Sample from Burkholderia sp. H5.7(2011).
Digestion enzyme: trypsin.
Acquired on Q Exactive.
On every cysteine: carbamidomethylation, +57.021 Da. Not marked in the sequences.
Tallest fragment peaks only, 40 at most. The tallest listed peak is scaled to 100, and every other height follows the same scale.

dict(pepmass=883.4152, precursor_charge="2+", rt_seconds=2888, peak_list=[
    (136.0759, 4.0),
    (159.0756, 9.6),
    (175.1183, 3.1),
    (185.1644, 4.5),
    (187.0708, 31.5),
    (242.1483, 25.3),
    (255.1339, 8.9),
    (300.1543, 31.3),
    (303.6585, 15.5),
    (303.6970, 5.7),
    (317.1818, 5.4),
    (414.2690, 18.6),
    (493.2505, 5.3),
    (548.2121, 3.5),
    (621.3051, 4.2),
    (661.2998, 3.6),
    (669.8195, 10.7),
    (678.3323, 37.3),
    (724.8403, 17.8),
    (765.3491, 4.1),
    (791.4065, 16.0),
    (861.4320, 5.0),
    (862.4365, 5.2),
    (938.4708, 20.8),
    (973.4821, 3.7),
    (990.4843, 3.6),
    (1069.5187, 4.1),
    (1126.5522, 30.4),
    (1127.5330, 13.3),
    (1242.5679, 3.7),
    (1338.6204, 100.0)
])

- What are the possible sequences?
  #1 DALQPDGMFIGQFNGR (strong)

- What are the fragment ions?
  a2 (159.0756), y1 (175.1183), b2 (187.0708), int. LQ (242.1483), b3 (300.1543), y4 (493.2505), int. PDGMF (548.2121), y5 (621.3051), y6-NH3 (661.2998), y12++ (669.8195), y6 (678.3323), y13-H2O++ (724.8403), y7 (791.4065), y8 (938.4708), y9 (1069.5187), y10 (1126.5522), b11-H2O (1127.5330), y12 (1338.6204)

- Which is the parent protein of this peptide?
  HIT family hydrolase (WJ68_12935, A0ABD4E4W4, Burkholderia ubonensis), residues 77 to 92 (other genes whose proteins hold it: 9).

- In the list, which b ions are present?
  b2 and b3.